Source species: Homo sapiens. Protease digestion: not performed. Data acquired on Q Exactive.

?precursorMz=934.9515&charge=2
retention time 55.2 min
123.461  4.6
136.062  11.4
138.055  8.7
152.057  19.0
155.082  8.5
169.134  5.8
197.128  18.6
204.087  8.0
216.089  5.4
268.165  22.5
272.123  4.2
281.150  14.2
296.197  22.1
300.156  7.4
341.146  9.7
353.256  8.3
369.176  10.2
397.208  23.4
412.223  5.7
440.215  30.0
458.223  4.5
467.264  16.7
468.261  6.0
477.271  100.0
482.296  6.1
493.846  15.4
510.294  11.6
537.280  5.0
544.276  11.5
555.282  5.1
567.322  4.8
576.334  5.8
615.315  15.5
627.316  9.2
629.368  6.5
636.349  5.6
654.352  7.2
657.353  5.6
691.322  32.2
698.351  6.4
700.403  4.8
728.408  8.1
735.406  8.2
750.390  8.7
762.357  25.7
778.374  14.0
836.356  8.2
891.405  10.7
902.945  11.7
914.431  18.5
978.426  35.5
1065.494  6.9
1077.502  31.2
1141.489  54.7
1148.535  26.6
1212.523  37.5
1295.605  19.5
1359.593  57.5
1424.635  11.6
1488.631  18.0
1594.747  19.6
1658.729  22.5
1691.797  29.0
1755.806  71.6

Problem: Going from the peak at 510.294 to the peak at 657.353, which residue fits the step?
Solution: Here the gap is 147.059, a match for phenylalanine (F) with its residue mass of 147.068.

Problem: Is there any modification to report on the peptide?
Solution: Yes: oxidation on M15.

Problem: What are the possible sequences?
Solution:
1. IPGLEFAYSEAPRSM[Oxidation]QG | near certain, 99%

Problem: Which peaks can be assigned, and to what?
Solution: {"1755.81": "y16", "1359.59": "y12", "1141.49": "y10", "1212.52": "y11", "978.43": "y9", "691.32": "y6", "1691.80": "y16-CH4SO", "1148.54": "y11-CH4SO", "762.36": "y7", "397.21": "internal PGLE", "1658.73": "y15", "268.17": "b3", "1594.75": "y15-CH4SO", "1295.61": "y12-CH4SO", "914.43": "y9-CH4SO", "1488.63": "y13", "615.32": "internal PGLEFA", "902.95": "p-CH4SO(2+)", "1424.64": "y13-CH4SO", "510.29": "b5", "544.28": "internal PGLEF", "891.41": "y8", "627.32": "y6-CH4SO", "728.41": "b7", "300.16": "internal GLE", "629.37": "a6", "698.35": "y7-CH4SO", "482.30": "a5", "657.35": "b6", "700.40": "a7"}

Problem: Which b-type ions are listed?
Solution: b3, b5, b6 and b7.

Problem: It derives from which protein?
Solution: Solute carrier family 15 member 3 (SLC15A3, Q8IY34), residues 477 to 493.

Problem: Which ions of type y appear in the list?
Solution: y6, y7, y8, y9, y10, y11, y12, y13, y15 and y16.